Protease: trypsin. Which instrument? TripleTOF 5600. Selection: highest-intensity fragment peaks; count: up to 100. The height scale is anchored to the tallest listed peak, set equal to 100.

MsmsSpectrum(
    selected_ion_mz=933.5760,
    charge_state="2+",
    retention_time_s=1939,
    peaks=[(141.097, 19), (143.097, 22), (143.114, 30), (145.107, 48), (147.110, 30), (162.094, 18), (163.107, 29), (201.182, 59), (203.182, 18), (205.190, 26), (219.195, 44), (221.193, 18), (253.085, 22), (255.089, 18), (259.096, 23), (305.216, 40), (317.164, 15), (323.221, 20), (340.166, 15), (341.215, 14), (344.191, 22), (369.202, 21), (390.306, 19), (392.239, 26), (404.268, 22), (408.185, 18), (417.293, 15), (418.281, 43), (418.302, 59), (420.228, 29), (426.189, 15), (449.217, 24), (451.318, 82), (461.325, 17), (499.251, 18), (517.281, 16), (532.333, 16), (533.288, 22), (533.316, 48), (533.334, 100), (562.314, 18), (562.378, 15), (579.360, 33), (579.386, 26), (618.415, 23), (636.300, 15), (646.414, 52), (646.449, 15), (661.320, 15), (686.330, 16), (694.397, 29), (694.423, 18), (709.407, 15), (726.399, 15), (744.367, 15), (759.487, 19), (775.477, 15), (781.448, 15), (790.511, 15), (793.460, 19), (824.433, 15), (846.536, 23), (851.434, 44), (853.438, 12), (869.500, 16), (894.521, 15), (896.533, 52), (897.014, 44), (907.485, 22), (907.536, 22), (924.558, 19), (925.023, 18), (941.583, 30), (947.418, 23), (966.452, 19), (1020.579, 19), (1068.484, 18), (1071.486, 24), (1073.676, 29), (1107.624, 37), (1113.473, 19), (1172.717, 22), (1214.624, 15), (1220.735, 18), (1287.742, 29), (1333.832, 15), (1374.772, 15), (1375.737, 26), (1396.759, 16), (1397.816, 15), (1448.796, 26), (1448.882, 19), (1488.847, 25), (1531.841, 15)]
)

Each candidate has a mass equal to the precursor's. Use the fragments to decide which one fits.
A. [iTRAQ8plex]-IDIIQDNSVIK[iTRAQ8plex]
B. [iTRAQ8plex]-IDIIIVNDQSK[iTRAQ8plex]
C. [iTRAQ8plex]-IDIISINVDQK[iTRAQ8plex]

C - [iTRAQ8plex]-IDIISINVDQK[iTRAQ8plex].

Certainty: 99%
Peak identities:
451.318 y1+
418.302 b1+
646.414 b3+
533.316 b2+
1107.624 y7+
941.583 b6-H2O+
1287.742 b9+
694.397 y3+
579.386 y2+
618.415 a3+
846.536 b5+
1172.717 b8+
793.460 y4+
390.306 a1+
759.487 b4+
924.558 precursor-H2O++
1020.579 y6+
1220.735 y8+
1397.816 b10-H2O+